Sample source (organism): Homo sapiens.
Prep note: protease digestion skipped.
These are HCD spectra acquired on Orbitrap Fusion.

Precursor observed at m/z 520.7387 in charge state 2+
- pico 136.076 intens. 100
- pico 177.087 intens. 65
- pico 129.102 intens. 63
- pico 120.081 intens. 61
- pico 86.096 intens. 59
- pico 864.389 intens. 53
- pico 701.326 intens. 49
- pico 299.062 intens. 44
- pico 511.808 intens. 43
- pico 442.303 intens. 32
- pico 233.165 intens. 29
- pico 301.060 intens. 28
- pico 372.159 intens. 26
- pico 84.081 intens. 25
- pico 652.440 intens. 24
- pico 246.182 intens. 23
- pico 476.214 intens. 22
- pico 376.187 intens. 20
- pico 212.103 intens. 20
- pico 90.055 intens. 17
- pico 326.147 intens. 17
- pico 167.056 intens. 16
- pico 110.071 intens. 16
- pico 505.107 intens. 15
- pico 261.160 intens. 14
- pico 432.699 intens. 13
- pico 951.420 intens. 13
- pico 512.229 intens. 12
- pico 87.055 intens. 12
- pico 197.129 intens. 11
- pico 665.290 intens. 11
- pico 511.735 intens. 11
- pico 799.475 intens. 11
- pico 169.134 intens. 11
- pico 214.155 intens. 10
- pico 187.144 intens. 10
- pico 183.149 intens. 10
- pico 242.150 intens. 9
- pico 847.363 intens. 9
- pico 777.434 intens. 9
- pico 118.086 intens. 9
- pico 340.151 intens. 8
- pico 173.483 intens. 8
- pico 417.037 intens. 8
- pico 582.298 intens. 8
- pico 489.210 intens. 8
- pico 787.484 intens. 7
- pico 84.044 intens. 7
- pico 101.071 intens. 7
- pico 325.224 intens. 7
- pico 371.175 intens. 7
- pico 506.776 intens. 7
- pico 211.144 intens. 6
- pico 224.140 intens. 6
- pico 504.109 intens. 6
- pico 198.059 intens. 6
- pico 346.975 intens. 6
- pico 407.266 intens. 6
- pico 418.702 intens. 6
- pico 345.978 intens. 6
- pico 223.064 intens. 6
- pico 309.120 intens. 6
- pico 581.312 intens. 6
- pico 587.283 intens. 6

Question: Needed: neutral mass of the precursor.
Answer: 1039.463 Da, obtained as 2 × (m/z − 1.00728).

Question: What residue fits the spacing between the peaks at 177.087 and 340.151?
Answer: The match is tyrosine (Y): gap 163.064, residue mass 163.063.

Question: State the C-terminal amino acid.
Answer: A (alanine).

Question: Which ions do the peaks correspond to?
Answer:
90.055,y1 +A
177.087,y2 +S
340.151,y3 +Y
665.290,y6 +PNN
261.160,b2 +FL
376.187,b3 +D
587.283,b5 +PN
701.326,b6 +N
864.389,b7 +Y
951.420,b8 +S
847.363,b7-NH3
233.165,a2
511.735,p-H2O^2
512.229,p-NH3^2
212.103,internal PN
326.147,internal PNN
489.210,internal PNNY
86.096,immonium L/I
87.055,immonium N
120.081,immonium F
136.076,immonium Y

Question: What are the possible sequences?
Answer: FLDPNNYSA
Probability: 99%
Alternatives: none

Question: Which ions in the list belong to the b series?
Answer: b2, b3, b5, b6, b7 and b8.

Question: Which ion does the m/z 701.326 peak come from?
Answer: m/z 701.326, ion b6, the first 6 residues (FLDPNN), charge 1+.

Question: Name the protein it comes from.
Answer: PX domain-containing protein kinase-like protein (PXK, Q7Z7A4), residues 118 to 126.